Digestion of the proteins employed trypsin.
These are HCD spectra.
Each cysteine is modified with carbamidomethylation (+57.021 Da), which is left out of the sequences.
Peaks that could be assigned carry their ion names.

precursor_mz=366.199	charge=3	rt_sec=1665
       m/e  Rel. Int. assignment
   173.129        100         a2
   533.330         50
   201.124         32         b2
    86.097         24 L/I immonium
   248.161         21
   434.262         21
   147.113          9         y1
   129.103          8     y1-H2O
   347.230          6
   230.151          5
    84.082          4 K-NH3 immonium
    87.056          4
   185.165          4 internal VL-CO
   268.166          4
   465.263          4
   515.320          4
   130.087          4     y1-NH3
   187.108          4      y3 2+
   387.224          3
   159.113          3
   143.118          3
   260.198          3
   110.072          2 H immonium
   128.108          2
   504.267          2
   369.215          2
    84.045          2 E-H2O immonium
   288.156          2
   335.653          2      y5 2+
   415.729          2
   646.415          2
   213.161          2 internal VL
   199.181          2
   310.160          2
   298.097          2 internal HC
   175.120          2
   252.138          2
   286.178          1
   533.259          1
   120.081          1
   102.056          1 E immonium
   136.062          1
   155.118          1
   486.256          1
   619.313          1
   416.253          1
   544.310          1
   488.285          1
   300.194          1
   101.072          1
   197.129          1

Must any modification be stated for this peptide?
Modifications to report: none.

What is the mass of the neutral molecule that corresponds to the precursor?
With 1.00728 as the proton mass, (m/z − 1.00728) × 3 = 1095.575 Da.

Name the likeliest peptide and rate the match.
{"TVLIHCPEK": "very likely"}

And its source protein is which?
Poly(A) RNA polymerase, mitochondrial (MTPAP, Q9NVV4), residues 77 to 85.

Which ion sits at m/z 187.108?
At m/z 187.108 the ion is y3 2+, which denotes the last 3 residues (PEK), charge 2+.